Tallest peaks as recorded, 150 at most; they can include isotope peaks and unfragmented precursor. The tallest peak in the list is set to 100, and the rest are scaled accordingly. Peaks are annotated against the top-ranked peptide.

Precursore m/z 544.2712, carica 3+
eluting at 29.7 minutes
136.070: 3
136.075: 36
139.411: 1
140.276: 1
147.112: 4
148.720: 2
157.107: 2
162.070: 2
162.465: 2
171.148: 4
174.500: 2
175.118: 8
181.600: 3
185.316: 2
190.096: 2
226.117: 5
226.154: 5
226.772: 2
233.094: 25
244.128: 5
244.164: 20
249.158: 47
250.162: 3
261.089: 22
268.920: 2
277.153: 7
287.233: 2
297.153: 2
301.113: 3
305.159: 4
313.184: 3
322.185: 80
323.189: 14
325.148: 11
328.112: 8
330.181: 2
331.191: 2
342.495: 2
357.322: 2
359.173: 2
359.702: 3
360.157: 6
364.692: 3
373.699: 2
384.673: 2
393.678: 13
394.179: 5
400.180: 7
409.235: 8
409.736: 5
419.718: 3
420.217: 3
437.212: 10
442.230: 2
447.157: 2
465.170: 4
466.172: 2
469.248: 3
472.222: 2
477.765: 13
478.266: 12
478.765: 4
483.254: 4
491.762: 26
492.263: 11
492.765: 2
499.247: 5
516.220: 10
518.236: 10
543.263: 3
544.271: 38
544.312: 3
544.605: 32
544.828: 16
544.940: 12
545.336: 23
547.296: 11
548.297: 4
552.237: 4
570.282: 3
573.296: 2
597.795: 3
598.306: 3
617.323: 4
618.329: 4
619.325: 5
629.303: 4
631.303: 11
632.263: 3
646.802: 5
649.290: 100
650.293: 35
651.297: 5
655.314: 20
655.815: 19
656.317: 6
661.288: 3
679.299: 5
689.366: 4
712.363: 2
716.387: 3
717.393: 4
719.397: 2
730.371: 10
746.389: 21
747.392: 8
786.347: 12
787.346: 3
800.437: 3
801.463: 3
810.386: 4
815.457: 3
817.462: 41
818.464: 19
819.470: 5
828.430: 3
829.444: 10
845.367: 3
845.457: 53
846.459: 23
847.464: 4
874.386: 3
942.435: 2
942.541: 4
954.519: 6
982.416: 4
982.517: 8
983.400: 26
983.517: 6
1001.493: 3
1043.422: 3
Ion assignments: 175.118 = y1 +R, 322.185 = y2 +F, 437.212 = y3 +D, 552.237 = y4 +D, 649.290 = y5 +P, 325.148 = y5^2+, 786.347 = y6 +H, 393.678 = y6^2+, 942.435 = y8 +GV, 547.296 = b4, 689.366 = b6 +AA, 746.389 = b7 +G, 373.699 = b7^2+, 845.457 = b8 +V, 982.517 = b9 +H, 491.762 = b9^2+, 597.795 = b11^2+ +PD, 655.314 = b12^2+ +D, 157.107 = y1-H2O, 305.159 = y2-NH3, 632.263 = y5-NH3, 384.673 = y6-H2O^2+, 364.692 = b7-H2O^2+, 828.430 = b8-NH3, 646.802 = b12-NH3^2+, 817.462 = a8, 954.519 = a9, 544.271 = precursor^3+, 328.112 = int(PDD), 465.170 = int(HPDD), 323.189 = y2 13C, 394.179 = y6^2+ 13C, 466.172 = int(HPDD) 13C, 492.263 = b9^2+ 13C, 492.765 = b9^2+ 13C2, 544.605 = precursor^3+ 13C, 544.940 = precursor^3+ 13C2, 548.297 = b4 13C, 650.293 = y5 13C, 651.297 = y5 13C2, 655.815 = b12^2+ 13C, 656.317 = b12^2+ 13C2, 747.392 = b7 13C, 787.346 = y6 13C, 818.464 = a8 13C, 819.470 = a8 13C2, 846.459 = b8 13C, 847.464 = b8 13C2, 983.517 = b9 13C
Suggested sequence: RKFDAAGVHPDDFR
Conf.: confident
Molecular formula: C72H107N23O21
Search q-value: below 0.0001
Measured neutral mass: 1629.792 Da
Stretches of unproven order: R1-D4

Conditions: Digestion protease: trypsin. Acquisition details: instrument Orbitrap Fusion Lumos, fragmentation HCD.